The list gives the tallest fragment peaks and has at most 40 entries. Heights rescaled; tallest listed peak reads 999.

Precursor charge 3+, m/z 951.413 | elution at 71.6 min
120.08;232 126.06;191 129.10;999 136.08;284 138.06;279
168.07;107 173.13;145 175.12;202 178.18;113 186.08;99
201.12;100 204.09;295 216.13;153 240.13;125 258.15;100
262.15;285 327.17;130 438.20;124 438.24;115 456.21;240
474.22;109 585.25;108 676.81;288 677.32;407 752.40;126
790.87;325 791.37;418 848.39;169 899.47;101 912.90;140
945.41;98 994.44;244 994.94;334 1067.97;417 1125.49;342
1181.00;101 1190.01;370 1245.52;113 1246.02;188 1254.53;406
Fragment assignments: {"120.08": "imm(F)", "136.08": "imm(Y)", "175.12": "y1", "216.13": "int SK", "240.13": "int KE-H2O", "258.15": "int KE", "262.15": "y2", "327.17": "b3-H2O", "456.21": "b4-H2O", "474.22": "b4", "585.25": "b5-H2O", "676.81": "y11^2+", "677.32": "y6", "790.87": "y13^2+", "791.37": "y7", "848.39": "y14^2+", "912.90": "y15^2+", "945.41": "parent-H2O^3+", "994.44": "y16^2+", "994.94": "y16^2+ iso1", "1067.97": "y17^2+", "1125.49": "y18^2+", "1181.00": "y19-H2O^2+", "1190.01": "y19^2+", "1245.52": "y20-H2O^2+", "1246.02": "y20-NH3^2+", "1254.53": "y20^2+"}
Rank 1: ESKEEDFYEDLDRFEENGTQESR (confidence 0.99)
Modifications: none
Calculated mass: 2851.2057 Da
Intensity explained: 69%
Cleavages seen: 13 of 22

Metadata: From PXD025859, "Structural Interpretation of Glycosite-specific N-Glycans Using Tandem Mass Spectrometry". Conditions of this sample: organism: Mus musculus; material: brain; treatment: untreated; extract: MAX glycopeptide enrichment. Proteins were proteolysed with trypsin. For these measurements the instrument was Orbitrap Fusion Lumos and fragmentation was done by HCD.